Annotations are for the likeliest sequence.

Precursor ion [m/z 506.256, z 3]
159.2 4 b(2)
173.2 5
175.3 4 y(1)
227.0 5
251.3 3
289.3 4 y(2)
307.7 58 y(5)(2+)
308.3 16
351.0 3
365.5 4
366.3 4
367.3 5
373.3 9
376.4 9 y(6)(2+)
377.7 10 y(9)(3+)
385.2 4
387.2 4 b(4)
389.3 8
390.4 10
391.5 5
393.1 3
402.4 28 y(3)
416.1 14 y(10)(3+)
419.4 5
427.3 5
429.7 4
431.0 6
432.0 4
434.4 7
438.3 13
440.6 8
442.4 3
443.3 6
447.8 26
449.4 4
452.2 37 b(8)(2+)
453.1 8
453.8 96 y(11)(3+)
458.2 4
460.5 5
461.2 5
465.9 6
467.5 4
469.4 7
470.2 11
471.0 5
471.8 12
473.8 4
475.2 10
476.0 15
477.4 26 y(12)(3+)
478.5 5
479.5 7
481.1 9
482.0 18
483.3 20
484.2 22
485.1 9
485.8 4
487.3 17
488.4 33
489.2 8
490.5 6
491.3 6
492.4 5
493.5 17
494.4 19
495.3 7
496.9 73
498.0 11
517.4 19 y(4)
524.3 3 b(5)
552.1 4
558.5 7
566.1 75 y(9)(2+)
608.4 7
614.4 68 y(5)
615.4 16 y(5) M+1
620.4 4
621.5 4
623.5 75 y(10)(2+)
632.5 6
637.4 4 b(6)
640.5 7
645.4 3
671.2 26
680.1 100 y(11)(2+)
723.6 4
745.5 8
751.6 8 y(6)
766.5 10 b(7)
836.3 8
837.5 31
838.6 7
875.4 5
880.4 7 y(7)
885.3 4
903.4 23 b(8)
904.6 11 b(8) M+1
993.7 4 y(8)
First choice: SALDHLEHPDLNR
Probability: 99%
Molecular formula: C64H101N21O22 | Explained intensity: 51% | Protein: Transcription initiation factor TFIID subunit 2 (TAF2, P23255) | Protein positions: 721-733 | Protein's organism: Saccharomyces cerevisiae

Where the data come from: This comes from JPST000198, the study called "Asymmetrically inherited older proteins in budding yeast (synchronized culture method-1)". Source organism: Saccharomyces cerevisiae. Protein digestion was performed with trypsin. The measurements were made on LTQ Orbitrap. Fragment m/z values are accurate only to about 0.5.